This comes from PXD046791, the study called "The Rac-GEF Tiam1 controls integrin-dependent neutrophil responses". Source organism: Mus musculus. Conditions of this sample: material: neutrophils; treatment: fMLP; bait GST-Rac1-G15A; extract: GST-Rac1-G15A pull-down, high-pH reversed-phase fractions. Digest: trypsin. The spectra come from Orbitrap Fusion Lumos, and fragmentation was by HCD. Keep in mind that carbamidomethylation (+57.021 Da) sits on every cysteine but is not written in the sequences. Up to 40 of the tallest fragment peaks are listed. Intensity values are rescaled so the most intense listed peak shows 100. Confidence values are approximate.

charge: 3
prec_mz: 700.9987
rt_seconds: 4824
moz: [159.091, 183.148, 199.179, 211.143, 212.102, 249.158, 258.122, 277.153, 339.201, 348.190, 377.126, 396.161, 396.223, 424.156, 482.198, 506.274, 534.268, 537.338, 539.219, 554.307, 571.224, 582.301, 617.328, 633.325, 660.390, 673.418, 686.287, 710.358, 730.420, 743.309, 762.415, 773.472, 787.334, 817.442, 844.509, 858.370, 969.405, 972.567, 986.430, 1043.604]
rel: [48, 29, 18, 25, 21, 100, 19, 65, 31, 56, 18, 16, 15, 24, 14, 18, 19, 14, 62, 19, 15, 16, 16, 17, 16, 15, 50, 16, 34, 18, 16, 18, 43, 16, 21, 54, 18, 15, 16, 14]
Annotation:
482.198,y5
539.219,y6 +G
686.287,y7 +F
787.334,y8 +T
858.370,y9 +A
986.430,y10 +Q
277.153,b2 +YI
348.190,b3 +A
534.268,b4 +W
969.405,y10-NH3
249.158,a2
506.274,a4
183.148,int PL-CO
211.143,int PL
258.122,int AW
339.201,int PLQ
396.223,int PLQG
582.301,int PLQGW
710.358,int PLQGWQ
159.091,imm(W)
Suggested sequence: YIAWPLQGWQATFGGGDHP
How sure: firm
Modifications: none; Calculated mass: 2099.9854 Da; Precursor error: -5.3 ppm; Explained intensity: 66%; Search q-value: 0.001; From protein: Glutathione S-transferase class-mu 26 kDa isozyme (P08515); Protein positions: 198-216; Species: Schistosoma japonicum; Neutral mass: 2099.974 Da; Termini: one end was not made by the enzyme; Residues whose order the peaks leave open: Y1-I2, P5-W9, G15-P19